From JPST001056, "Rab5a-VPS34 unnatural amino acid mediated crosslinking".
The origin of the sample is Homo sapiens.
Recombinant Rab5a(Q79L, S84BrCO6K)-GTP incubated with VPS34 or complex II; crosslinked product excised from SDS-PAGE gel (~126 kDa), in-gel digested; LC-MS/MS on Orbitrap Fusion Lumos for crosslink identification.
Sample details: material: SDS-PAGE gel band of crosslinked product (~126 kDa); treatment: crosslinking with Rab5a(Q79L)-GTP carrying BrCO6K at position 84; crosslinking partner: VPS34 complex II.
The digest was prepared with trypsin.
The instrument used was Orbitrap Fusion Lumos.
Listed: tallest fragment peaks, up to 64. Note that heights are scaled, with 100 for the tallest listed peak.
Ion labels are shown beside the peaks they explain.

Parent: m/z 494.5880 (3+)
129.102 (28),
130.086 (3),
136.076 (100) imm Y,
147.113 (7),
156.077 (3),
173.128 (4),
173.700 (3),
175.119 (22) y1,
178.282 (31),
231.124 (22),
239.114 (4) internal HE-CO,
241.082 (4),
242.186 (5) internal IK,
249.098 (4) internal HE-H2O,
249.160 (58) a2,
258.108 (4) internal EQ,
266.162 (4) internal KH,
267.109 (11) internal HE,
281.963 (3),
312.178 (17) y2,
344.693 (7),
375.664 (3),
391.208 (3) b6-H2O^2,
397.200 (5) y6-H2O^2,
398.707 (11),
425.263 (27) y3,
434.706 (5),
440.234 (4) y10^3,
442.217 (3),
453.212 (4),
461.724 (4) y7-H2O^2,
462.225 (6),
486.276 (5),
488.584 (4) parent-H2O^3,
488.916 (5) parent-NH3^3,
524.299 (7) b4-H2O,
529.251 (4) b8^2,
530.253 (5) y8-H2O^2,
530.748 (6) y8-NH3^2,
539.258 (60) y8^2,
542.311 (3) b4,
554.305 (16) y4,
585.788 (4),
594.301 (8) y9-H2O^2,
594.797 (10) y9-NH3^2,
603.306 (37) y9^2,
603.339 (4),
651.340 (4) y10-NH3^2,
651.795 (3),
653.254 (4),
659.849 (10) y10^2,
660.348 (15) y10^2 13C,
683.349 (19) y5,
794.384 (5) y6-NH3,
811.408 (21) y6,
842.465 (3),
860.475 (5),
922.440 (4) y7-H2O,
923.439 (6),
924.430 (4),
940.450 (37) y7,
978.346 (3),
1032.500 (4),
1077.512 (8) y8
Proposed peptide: YIKHEQEELHR
Assignment confidence: 0.99
Modifications: none
Chemical formula: C65H100N20O20
Calculated monoisotopic mass: 1480.7423 Da
Share of listed intensity explained: 74%
Bonds covered: 10 of 10
Protein match: Endoribonuclease Dicer (DICER1, Q9UPY3)
Residues: 332-342
Residues the ladder does not order: none